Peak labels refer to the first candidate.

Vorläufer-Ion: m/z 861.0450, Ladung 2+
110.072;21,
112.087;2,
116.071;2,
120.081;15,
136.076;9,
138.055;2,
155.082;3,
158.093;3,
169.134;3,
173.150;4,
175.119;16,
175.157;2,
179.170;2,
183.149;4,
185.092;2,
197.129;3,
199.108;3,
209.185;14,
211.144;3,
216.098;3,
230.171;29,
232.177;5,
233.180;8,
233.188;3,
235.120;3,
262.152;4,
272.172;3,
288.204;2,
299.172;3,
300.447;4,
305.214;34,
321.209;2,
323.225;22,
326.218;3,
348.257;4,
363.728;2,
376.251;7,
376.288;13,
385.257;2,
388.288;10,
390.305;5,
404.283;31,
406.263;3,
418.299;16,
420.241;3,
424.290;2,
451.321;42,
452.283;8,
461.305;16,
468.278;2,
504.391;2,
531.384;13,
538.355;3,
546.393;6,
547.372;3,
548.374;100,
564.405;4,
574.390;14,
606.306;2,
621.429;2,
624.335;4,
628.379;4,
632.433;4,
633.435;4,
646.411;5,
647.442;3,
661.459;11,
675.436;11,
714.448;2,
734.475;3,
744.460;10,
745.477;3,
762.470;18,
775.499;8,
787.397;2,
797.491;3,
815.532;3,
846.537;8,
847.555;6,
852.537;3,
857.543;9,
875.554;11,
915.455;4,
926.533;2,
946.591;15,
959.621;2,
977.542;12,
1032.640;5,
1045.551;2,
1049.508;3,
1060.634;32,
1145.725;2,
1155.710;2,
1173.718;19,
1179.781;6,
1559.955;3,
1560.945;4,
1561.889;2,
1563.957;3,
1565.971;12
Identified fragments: [(451.321, "y1 +K[TMTpro]"), (548.374, "y2 +P"), (661.459, "y3 +L"), (775.499, "y4 +N"), (846.537, "y5 +A"), (959.621, "y6 +I"), (404.283, "b1 +[TMTpro]-V"), (461.305, "b2 +G"), (574.390, "b3 +L"), (675.436, "b4 +T"), (762.470, "b5 +S"), (875.554, "b6 +I"), (946.591, "b7 +A"), (1060.634, "b8 +N"), (1173.718, "b9 +L"), (744.460, "b5-H2O"), (857.543, "b6-H2O"), (1155.710, "b9-H2O"), (376.288, "a1"), (546.393, "a3"), (647.442, "a4"), (734.475, "a5"), (847.555, "a6"), (1032.640, "a8"), (1145.725, "a9"), (852.537, "p-NH3 2+"), (183.149, "internal LP-CO"), (211.144, "internal LP"), (299.172, "internal IAN"), (305.214, "whole tag")]
Possible sequences:
- [TMTpro]-VGLTSIANLPK[TMTpro], 99%
Mods: a TMTpro tag on the N-terminus and a TMTpro tag on K11; Elemental formula: C66[13C]14H139N15[15N]4O21; Calculated mass: 1720.0744 Da; Precursor mass error: +0.6 ppm; Backbone bonds with an ion: 10 of 10; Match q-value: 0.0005; From protein: Acidic leucine-rich nuclear phosphoprotein 32 family member A (ANP32A, P39687); Species: Homo sapiens; Neutral mass: 1720.075 Da

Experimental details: The sample derives from Homo sapiens. Digested with trypsin. The measurements were made on Q Exactive HF-X. Charge deconvolution was applied to those fragments whose charge was readable.